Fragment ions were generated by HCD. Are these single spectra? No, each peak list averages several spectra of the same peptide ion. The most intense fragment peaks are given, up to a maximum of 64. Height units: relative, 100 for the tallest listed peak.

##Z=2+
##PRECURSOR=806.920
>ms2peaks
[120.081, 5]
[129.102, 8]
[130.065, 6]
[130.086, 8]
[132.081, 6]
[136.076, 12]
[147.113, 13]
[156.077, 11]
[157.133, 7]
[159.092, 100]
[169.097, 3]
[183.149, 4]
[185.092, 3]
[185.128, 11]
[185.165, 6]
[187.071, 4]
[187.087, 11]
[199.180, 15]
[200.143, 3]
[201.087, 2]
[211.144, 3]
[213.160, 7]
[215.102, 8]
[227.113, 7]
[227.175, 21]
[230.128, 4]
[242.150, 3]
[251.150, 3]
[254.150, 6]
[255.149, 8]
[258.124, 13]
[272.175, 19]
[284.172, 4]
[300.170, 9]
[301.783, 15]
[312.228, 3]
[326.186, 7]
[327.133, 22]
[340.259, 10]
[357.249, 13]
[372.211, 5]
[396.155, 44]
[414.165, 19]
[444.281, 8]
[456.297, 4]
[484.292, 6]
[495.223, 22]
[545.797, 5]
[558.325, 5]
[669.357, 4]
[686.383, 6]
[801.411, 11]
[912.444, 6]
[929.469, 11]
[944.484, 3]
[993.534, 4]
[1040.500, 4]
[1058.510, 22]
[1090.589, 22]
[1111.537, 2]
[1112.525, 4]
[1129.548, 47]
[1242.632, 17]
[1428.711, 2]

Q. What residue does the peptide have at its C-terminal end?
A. K = lysine.

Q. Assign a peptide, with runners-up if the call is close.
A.
1) LAWLAEQDQNSPIK	confident, 99%

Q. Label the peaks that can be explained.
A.
129.102 y1-H2O+
130.086 y1-NH3+
147.113 y1+
157.133 a2+
159.092 imm W
183.149 int(PI-CO)
185.092 int(SP)
185.128 b2+
201.087 int(AE)
211.144 int(PI)
230.128 int(AW-CO)
258.124 int(AW)
272.175 int(WL-CO)
300.170 int(WL)
357.249 y3+
444.281 y4+
456.297 a4+
484.292 b4+
558.325 y5+
669.357 y6-NH3+
686.383 y6+
801.411 y7+
912.444 y8-NH3+
929.469 y8+
1040.500 y9-H2O+
1058.510 y9+
1111.537 y10-H2O+
1112.525 y10-NH3+
1129.548 y10+
1242.632 y11+
1428.711 y12+

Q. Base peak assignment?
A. m/z 159.092 represents imm W, namely the immonium ion of tryptophan.

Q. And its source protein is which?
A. Replication-associated recombination protein A (rarA, P0AAZ4), residues 431 to 444.

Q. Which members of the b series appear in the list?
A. b2 and b4.